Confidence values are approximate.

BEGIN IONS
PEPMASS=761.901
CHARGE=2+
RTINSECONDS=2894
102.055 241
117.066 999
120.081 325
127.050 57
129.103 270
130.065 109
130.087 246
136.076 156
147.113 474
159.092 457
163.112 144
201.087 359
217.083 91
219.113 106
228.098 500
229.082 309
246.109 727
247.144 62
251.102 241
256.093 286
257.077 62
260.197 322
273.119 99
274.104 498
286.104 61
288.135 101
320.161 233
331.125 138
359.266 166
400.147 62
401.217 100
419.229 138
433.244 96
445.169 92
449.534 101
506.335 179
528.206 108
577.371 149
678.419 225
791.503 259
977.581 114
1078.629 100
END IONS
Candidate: [Carbamidomethyl]-SEGNTWLTAFVLK (medium); else SE[Carbamidomethyl]GNTWLTAFVLK (very low)
Peaks accounted for (best match):
117.07 a_1
246.11 a_2
274.10 b_2
147.11 y_1
159.09 immonium W
120.08 immonium F
260.20 y_2
256.09 b_2-H2O
129.10 y_1-H2O
791.50 y_7
130.09 y_1-NH3
102.06 immonium E
320.16 int(TAF)
678.42 y_6
506.34 y_4
359.27 y_3
577.37 y_5
331.13 b_3
419.23 int(TAFV)
977.58 y_8
528.21 b_5-H2O
219.11 int(AF)
288.14 int(TW)
1078.63 y_9
401.22 int(TWL)
273.12 int(GNT)
433.24 int(LTAF)
445.17 b_4
247.14 int(FV)

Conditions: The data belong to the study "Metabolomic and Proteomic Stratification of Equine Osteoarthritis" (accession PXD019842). Species sampled: Equus caballus. Recorded for this sample: material: synovial fluid; extract: native (no depletion). Protein digestion was performed with trypsin. Measured on Q Exactive.